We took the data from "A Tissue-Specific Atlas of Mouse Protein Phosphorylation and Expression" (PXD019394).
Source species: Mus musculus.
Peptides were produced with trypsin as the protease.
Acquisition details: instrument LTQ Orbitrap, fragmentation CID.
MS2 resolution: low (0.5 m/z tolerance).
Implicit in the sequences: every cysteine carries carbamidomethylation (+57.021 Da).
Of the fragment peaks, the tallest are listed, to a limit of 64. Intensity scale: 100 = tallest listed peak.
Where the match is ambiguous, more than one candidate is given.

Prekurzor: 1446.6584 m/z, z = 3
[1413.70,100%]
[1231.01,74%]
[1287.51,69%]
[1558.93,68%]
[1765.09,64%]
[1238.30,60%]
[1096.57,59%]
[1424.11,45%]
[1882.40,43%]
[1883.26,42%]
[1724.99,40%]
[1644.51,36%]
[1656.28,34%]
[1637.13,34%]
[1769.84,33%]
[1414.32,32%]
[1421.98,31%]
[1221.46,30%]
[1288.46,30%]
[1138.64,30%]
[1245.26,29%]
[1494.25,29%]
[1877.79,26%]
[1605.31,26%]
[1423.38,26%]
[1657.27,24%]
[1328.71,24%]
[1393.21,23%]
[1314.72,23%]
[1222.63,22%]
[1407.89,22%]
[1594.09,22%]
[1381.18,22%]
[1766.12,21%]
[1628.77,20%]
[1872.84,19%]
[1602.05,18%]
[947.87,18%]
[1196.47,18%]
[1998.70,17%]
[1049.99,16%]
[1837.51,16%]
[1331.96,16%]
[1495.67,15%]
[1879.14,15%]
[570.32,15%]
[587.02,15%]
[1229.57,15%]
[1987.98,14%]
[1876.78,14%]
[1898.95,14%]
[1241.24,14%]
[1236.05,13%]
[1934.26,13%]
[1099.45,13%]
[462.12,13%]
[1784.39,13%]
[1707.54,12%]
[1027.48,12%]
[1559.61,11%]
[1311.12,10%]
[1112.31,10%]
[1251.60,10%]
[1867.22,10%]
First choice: AFQKVPELLGPEDQLVLGPDQPEDEVGESS(+79.97)EEEPVES(+79.97)R (prob. 60%) / AFQKVPELLGPEDQLVLGPDQPEDEVGES(+79.97)S(+79.97)EEEPVESR (prob. 15%) / AFQKVPELLGPEDQLVLGPDQPEDEVGES(+79.97)SEEEPVES(+79.97)R (prob. 10%)
The fragments leave the site open.
Protein's organism: Mus musculus
Ion assignments for the first candidate:
570.32 → y4+
1096.57 → y18++
1221.46 → y9+
1222.63 → y9+ iso1
1231.01 → y21++
1251.60 → b23++
1287.51 → y22++
1414.32 → precursor-H3PO4+++
1494.25 → y12+
1495.67 → y13-H3PO4+
1558.93 → b29++
1594.09 → b30-H3PO4++
1656.28 → y29++
1707.54 → b31++
1765.09 → b16+
1766.12 → b16+ iso1
1769.84 → y31++
1837.51 → y15+
1877.79 → b17+
1882.40 → y33++
1934.26 → b35++
1998.70 → b36++